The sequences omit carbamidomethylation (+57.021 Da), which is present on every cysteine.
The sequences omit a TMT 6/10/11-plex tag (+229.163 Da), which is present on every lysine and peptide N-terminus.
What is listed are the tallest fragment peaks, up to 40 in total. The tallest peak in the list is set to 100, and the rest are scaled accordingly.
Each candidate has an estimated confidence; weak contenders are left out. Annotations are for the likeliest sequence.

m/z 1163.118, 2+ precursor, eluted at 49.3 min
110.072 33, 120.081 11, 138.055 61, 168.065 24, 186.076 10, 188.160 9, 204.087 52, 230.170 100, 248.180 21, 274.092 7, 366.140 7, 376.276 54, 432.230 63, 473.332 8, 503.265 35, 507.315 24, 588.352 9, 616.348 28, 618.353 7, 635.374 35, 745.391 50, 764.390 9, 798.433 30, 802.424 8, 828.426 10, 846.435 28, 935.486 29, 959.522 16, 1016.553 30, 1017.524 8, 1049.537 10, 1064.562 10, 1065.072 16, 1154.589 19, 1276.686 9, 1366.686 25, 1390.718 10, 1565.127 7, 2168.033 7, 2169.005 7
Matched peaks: 110.072 is immonium H, 120.081 is immonium F, 230.170 is cleaved tag, 376.276 is y1, 432.230 is b2, 503.265 is b3, 507.315 is y2, 588.352 is a4, 616.348 is b4, 618.353 is y3-NH3, 635.374 is y3, 745.391 is b5, 764.390 is b12++, 798.433 is y4, 828.426 is b6-H2O, 846.435 is b6, 935.486 is y5, 959.522 is b7, 1016.553 is b8, 1049.537 is y6, 1154.589 is precursor-NH3++, 1276.686 is b10, 1390.718 is b11
First choice: SDALETLGFLNHYQMK, confident, 99%
Theoretical neutral mass: 2324.2240 Da
Backbone bonds with an ion: 13 of 15
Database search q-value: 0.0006
Protein: Heterogeneous nuclear ribonucleoprotein L (HNRNPL, P14866)
Protein positions: 553-568
Species: Homo sapiens
Order taken from the database: S1-D2, F9-L10

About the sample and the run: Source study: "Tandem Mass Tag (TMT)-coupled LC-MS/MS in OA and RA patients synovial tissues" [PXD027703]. The sample derives from Homo sapiens. Recorded for this sample: run type: fraction series; material: synovial tissue; mixed groups: rheumatoid arthritis pools and osteoarthritis pools; extract: high pH reversed-phase peptide fraction. Enzyme: trypsin. The mass spectrometer used was Q Exactive, with HCD as the fragmentation method.